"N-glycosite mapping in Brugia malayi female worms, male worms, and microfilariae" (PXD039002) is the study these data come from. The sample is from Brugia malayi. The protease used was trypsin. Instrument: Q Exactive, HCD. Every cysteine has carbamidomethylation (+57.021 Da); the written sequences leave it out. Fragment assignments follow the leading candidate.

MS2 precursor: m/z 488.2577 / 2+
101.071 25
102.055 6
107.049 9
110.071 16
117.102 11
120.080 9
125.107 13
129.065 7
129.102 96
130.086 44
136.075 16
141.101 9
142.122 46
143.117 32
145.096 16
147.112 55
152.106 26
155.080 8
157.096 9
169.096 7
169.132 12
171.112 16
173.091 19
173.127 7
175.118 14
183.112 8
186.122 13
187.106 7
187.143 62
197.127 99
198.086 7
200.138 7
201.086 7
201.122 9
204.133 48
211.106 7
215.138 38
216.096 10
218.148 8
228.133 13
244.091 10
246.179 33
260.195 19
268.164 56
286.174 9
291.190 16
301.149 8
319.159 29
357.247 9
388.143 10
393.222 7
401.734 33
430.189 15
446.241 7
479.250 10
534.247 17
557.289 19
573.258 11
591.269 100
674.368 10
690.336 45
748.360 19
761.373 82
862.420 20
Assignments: immonium Q 101.071, y1-H2O 129.102, y1-NH3 130.086, internal AV-CO 143.117, internal TA-CO 145.096, y1 147.112, internal TA-H2O 155.080, internal VG 157.096, internal AV 171.112, internal TA 173.091, y2-H2O 186.122, y2-NH3 187.106, a2 187.143, b2-H2O 197.127, internal SQ-H2O 198.086, y2 204.133, b2 215.138, internal SQ 216.096, internal AVG 228.133, internal QD 244.091, b3-H2O 268.164, b3 286.174, y3-H2O 301.149, y3 319.159, internal GSQD 388.143, y4-NH3 430.189, precursor-H2O++ 479.250, y5 534.247, y6-H2O 573.258, y6 591.269, y7 690.336, y8 761.373, y9 862.420
Putative peptide: LTAVGSQDGK, probability 99%
Modifications: none
Molecular formula: C40H70N12O16
Monoisotopic mass: 974.5033 Da
Precursor error: -2.5 ppm
Bond coverage: 8 of 9
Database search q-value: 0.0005
From protein: Actin-interacting protein 1 (Bm13695, A0A0K0IYL8)
Protein positions: 465-474
Taxon: Brugia malayi
Order not fixed by the main ion series: S6-Q7